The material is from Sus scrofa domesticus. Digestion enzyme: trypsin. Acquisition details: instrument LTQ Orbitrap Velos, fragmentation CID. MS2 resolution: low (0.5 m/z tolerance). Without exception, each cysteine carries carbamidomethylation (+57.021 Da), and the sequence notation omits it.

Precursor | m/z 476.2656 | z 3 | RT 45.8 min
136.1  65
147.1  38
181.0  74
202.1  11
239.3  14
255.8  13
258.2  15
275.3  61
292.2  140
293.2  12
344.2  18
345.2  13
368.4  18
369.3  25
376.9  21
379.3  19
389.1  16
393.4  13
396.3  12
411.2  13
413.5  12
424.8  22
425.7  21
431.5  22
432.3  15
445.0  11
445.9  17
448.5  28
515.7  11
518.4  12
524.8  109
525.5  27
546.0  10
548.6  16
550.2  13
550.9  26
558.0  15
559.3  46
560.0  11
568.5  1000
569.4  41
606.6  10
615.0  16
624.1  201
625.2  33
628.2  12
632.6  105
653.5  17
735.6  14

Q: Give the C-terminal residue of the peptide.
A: Arginine, i.e. R.

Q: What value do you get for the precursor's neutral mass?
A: The calculation (m/z − 1.00728) × 3 returns 1425.775 Da.

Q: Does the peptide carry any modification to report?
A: No, none.

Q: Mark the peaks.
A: 568.5: y_10++, 292.2: b_2, 524.8: y_9++, 632.6: y_11++, 559.3: y_10-H2O++, 424.8: y_7++

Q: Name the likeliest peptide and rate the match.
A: YQSTVISLGFRR
Posterior probability: 95%

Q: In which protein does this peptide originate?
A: Testis expressed 43 (SPMIP10, A0A8D1APA3), residues 129 to 140 (shared; other genes: 8).

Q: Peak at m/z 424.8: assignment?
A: m/z 424.8 is identified as y_7++, representing the last 7 residues (ISLGFRR), charge 2+.

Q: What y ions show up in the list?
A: y7, y9, y10 and y11.

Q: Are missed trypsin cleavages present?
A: 1, after R11.